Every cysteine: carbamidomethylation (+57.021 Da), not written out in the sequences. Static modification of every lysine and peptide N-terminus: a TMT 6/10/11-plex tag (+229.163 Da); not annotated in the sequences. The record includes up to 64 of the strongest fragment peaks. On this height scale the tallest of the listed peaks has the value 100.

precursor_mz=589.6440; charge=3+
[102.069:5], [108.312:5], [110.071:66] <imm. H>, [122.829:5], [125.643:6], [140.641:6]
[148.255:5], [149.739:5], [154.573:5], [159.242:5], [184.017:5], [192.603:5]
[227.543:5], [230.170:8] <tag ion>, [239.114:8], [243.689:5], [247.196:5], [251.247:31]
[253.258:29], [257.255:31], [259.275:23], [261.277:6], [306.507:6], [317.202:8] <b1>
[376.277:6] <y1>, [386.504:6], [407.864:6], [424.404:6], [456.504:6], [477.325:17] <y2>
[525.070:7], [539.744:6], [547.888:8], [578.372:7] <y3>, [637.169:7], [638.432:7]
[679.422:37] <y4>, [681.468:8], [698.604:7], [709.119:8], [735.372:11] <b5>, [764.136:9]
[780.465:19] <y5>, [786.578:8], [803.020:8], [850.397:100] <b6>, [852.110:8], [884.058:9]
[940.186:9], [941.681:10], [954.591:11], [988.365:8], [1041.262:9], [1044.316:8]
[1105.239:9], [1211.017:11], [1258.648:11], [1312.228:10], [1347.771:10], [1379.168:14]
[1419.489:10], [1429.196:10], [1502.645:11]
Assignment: STSTEDHTTTTK (0.99)
Modifications: only the fixed ones
Chemical formula: C67[13C]8H125N17[15N]2O29
Mass error: +0.1 ppm
Bonds covered: 8 of 11
Source protein: Dihydrolipoamide acetyltransferase component of pyruvate dehydrogenase complex (MGAL_10B026532, A0A8B6D484)
Protein positions: 152-163
Taxon: Mytilus galloprovincialis
Observed mass: 1765.910 Da
Order taken from the database: T2-E5

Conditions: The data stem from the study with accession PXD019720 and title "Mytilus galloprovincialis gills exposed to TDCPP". Derived from Mytilus galloprovincialis. Experimental condition: run type: fraction series; material: gills; mixed conditions: control, solvent control (acetone) and TDCPP 10 µg/L at 7 and 28 days; extract: high pH reversed-phase peptide fraction; fraction: fraction 6. Peptides were generated by digestion with trypsin. The instrument was LTQ Orbitrap Elite.